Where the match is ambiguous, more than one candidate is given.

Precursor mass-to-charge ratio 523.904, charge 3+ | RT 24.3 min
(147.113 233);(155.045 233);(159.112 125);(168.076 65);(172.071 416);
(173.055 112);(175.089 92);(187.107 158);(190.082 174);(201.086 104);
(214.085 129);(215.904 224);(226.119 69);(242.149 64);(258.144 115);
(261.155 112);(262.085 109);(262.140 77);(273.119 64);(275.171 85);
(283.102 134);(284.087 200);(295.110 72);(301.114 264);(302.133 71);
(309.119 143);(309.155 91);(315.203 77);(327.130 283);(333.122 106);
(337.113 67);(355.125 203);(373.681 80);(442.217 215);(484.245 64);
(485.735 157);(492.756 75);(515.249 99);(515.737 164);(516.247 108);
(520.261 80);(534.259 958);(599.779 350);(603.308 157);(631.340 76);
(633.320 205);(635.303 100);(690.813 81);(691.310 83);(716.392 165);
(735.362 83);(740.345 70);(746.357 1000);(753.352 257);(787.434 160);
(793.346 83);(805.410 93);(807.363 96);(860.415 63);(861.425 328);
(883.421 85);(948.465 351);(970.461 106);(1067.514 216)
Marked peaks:
* 147.113 = y1 +K
* 275.171 = y2 +Q
* 631.340 = y5 +LNE
* 883.421 = y7 +HD
* 442.217 = y7(2+)
* 970.461 = y8 +S
* 485.735 = y8(2+)
* 1067.514 = y9 +P
* 534.259 = y9(2+)
* 599.779 = y10(2+) +M
* 635.303 = y11(2+) +A
* 172.071 = b2 +GN
* 301.114 = b3 +E
* 258.144 = y2-17
* 690.813 = y12-18(2+)
* 691.310 = y12-17(2+)
* 155.045 = b2-17
* 283.102 = b3-18
* 284.087 = b3-17
* 355.125 = b4-17
* 273.119 = a3
* 201.086 = internal EA
Potential peptides: {"GNEAMPSHDLNEQK": 0.99}
PTMs: none; Elemental formula: C63H100N20O25S; Calculated mass: 1568.6889 Da; Explained intensity: 42%; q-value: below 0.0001; Stretches of unproven order: G1-N2, H8-D9, L10-E12
Likely also present: M(+15.99)NALNEVNK, 2+, precursor 524.76. Ions: y2 261.155, b2 262.085, b3 333.122, y5 603.308, y6 716.392, y7 787.434

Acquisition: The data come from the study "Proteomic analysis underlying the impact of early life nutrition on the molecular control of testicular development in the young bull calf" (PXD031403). Sample origin: Bos taurus. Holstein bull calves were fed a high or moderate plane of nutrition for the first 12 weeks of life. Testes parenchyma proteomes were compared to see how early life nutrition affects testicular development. Experimental condition: material: testes parenchyma. Digestion: trypsin. Instrument used: Q Exactive. Fragmentation used: HCD.